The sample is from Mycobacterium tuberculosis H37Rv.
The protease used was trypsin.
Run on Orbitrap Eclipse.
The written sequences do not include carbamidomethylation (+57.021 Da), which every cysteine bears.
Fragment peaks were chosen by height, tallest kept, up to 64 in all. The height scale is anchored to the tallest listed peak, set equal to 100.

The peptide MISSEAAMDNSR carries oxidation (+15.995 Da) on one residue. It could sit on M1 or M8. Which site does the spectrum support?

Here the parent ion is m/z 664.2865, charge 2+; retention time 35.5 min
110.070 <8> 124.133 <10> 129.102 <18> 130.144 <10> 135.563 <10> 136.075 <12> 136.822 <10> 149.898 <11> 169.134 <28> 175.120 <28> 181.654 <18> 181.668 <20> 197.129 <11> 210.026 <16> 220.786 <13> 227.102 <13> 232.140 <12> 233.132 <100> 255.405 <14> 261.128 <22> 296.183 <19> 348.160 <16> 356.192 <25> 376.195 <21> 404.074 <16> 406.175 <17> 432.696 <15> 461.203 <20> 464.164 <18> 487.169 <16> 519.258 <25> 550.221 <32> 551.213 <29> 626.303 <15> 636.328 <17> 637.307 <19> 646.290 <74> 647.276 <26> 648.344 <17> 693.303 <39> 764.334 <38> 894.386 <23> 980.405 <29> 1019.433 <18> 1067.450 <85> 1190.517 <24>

Site: M1. Peptide: M[+15.9949]ISSEAAMDNSR. M1 fits y6 at 693.303, y7 at 764.334 and y10 at 1067.450; the alternative, M8, fails to.

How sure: 99%
Fragment annotation:
233.132  a2
1067.450  y10
693.303  y6
764.334  y7
980.405  y9
175.120  y1
261.128  b2
376.195  y3
348.160  b3
197.129  b2-CH4SO